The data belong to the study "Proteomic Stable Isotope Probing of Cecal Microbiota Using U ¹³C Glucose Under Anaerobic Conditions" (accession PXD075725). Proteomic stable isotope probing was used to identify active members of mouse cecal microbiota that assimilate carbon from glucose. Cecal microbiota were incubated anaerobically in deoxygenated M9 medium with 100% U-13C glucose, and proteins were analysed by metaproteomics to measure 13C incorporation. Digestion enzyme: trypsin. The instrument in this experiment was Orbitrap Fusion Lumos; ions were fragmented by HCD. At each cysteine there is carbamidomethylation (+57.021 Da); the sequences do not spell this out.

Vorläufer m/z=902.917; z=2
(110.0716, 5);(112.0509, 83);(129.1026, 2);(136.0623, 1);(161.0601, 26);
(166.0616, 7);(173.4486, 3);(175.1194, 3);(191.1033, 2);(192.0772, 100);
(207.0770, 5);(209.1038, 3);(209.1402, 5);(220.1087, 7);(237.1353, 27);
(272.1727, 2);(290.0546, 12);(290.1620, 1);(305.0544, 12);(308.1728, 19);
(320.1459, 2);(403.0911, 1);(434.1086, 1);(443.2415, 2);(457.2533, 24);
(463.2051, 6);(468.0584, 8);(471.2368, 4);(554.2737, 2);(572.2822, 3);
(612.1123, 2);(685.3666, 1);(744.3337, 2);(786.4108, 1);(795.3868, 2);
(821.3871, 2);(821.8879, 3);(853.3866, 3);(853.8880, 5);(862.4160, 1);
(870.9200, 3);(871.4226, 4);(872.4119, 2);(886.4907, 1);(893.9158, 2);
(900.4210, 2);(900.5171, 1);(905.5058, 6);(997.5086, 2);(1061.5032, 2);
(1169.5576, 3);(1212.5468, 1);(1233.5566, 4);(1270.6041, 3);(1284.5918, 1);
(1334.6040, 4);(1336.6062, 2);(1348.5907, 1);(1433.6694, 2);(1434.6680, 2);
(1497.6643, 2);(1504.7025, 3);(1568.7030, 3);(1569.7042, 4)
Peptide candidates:
- VHAYTGDQM[Oxidation]TLDGPQR 99%
Modified residues: oxidation on M9
Calculated mass: 1803.8210 Da
Matched intensity: 34%
Cleavages seen: 11 of 15
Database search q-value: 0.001
Observed mass: 1803.819 Da
Residues whose order the peaks leave open: G6-D7, Q8-M9, G13-Q15
Explained peaks:
mz,ion
175.1194,y1
457.2533,y4
685.3666,y6
786.4108,y7
1061.5032,y9
1334.6040,y12
1497.6643,y13
1568.7030,y14
853.3866,y15++
237.1353,b2
308.1728,b3
471.2368,b4
572.2822,b5
744.3337,b7
1233.5566,b11
1348.5907,b12
997.5086,y9-CH4SO
1169.5576,y11-CH4SO
1270.6041,y12-CH4SO
1433.6694,y13-CH4SO
1504.7025,y14-CH4SO
821.3871,y15-CH4SO++
290.1620,b3-H2O
554.2737,b5-H2O
1284.5918,b12-CH4SO
209.1402,a2
443.2415,a4
870.9200,precursor-CH4SO++
893.9158,precursor-H2O++
110.0716,immonium H
821.8879,y15-CH4SO++ isotope
853.8880,y15++ isotope
871.4226,precursor-CH4SO++ isotope
1434.6680,y13-CH4SO isotope
1569.7042,y14 isotope